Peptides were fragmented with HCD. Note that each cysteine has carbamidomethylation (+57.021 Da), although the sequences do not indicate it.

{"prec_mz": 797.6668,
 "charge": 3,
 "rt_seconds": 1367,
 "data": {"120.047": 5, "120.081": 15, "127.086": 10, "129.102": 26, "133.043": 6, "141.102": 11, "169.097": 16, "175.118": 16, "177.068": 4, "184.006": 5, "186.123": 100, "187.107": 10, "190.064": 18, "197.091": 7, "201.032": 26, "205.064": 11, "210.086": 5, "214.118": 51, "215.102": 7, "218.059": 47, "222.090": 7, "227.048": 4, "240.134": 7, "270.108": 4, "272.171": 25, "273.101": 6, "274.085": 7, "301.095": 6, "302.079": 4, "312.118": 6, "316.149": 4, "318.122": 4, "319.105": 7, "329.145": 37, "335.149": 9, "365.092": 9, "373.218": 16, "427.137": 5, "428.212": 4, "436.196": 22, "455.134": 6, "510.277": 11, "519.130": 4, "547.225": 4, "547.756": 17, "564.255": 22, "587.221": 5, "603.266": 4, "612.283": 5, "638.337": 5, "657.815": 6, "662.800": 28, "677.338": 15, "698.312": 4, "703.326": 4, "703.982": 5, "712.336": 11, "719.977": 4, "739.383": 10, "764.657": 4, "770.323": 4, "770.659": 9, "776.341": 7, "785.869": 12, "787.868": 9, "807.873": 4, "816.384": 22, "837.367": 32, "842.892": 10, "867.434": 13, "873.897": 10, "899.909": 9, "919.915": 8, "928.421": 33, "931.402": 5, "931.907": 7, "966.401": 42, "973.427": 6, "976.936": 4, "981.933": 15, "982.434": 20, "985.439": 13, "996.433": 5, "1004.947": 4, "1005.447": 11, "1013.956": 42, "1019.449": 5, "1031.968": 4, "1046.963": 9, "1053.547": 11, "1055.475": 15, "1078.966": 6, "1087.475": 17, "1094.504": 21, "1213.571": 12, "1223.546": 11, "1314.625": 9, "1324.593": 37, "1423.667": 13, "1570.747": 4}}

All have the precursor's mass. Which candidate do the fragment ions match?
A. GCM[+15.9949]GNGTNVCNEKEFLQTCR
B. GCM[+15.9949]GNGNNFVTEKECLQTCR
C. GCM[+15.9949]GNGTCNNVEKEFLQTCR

Best fit: B

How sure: very strong
What each peak is: 120.08 immonium F | 133.04 immonium C(cam) | 175.12 y1 | 177.07 internal-M[+15.9949]G-CO | 190.06 a2 | 205.06 internal-M[+15.9949]G | 210.09 y3-NH3²⁺ | 218.06 b2 | 301.10 b3-CH4SO | 318.12 y2-NH3 | 319.11 internal-M[+15.9949]GN | 335.15 y2 | 365.09 b3 | 436.20 y3 | 519.13 b5-NH3 | 547.23 y4-NH3 | 547.76 y8²⁺ | 564.26 y4 | 612.28 y9²⁺ | 662.80 y10²⁺ | 677.34 y5 | 703.33 y11-H2O²⁺ | 712.34 y11²⁺ | 785.87 y12²⁺ | 837.37 y6 | 842.89 y13²⁺ | 899.91 y14²⁺ | 919.92 y15-NH3²⁺ | 928.42 y15²⁺ | 966.40 y7 | 976.94 y16-NH3²⁺ | 985.44 y16²⁺ | 1004.95 y17-H2O²⁺ | 1005.45 y17-NH3²⁺ | 1013.96 y17²⁺ | 1055.48 y18-CH4SO²⁺ | 1078.97 y18-NH3²⁺ | 1087.48 y18²⁺ | 1094.50 y8 | 1223.55 y9 | 1324.59 y10 | 1423.67 y11
Looks chimeric with: NVDVTDDGPYTCSVQTQHTPR (3+), giving 214.12 b2 | 272.17 y2 | 329.15 b3 | 373.22 y3 | 428.21 b4 | 510.28 y4 | 638.34 y5 | 739.38 y6 | 1053.55 y9 | 1213.57 y10 | 1314.63 y11